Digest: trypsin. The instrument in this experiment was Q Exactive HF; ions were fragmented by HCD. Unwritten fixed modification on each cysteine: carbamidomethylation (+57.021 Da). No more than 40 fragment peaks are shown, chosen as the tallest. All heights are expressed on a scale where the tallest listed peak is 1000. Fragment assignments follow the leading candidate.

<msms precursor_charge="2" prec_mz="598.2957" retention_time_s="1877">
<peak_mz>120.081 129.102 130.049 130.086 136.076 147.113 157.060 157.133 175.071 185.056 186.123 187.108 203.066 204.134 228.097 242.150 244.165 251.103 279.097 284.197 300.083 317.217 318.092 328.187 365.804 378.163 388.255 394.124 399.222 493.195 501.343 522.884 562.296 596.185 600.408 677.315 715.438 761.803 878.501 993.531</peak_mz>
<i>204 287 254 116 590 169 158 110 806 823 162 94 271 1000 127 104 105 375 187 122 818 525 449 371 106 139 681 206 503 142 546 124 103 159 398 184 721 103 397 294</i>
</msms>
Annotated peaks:
147.113  y1 +K
204.134  y2 +G
317.217  y3 +I
388.255  y4 +A
501.343  y5 +I
600.408  y6 +V
715.438  y7 +D
878.501  y8 +Y
993.531  y9 +D
203.066  b2 +DS
318.092  b3 +D
596.185  b5 +YD
129.102  y1-H2O
130.086  y1-NH3
186.123  y2-H2O
187.108  y2-NH3
185.056  b2-H2O
300.083  b3-H2O
175.071  a2
242.150  AIG internal
251.103  DY-CO internal
279.097  DY internal
284.197  VIA internal
328.187  DVI internal
394.124  DYD internal
399.222  DVIA internal
493.195  DYDV internal
136.076  Y immonium
Interpretation: DSDYDVIAIGK
Match probability: 99%
Other candidates: nothing close
Mods: none; Elemental formula: C52H82N12O20; Monoisotopic mass: 1194.5768 Da; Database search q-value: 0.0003; Precursor neutral mass: 1194.577 Da; Order taken from the database: D1-S2